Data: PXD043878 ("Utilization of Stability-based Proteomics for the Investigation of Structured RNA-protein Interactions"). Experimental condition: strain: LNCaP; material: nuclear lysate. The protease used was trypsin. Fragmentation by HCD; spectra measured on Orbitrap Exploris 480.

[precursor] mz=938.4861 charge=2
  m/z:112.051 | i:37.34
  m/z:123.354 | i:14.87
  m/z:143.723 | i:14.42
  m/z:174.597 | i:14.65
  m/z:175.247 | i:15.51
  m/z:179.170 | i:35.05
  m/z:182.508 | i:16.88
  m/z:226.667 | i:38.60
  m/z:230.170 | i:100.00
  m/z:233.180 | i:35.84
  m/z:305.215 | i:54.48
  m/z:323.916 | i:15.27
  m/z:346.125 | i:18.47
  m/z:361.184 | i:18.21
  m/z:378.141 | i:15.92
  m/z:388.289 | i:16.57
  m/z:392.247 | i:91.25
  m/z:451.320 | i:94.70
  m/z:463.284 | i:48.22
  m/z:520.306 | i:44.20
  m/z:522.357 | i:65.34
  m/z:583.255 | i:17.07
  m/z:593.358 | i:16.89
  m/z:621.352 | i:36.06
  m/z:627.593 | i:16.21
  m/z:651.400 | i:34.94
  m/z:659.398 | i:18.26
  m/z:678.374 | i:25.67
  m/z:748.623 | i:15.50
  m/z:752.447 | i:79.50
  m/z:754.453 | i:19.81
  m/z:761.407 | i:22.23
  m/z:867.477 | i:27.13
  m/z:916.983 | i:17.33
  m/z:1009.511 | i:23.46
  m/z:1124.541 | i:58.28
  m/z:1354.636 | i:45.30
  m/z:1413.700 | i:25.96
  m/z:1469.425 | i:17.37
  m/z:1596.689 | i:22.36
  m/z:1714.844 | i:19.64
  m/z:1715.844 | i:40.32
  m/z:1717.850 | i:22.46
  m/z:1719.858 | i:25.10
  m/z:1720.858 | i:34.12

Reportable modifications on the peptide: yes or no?
Yes, it has a TMTpro tag on the N-terminus and a TMTpro tag on K13.

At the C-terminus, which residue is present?
K, lysine.

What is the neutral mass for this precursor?
1874.958 Da [(m/z − 1.00728) × 2].

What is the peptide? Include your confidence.
1. (tmtpro)-SAGTGTTEDTEAK(tmtpro) 99%

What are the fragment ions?
305.22 [intact tag], 346.13 [internal TED], 392.25 [b1], 451.32 [y1], 463.28 [b2], 520.31 [b3], 522.36 [y2], 593.36 [a4], 621.35 [b4], 651.40 [y3], 678.37 [b5], 752.45 [y4], 761.41 [b6-H2O], 867.48 [y5], 1009.51 [b8], 1124.54 [b9], 1354.64 [b11], 1413.70 [y11]

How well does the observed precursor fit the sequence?
Theory gives m/z 938.4932; the error is then -7.6 ppm.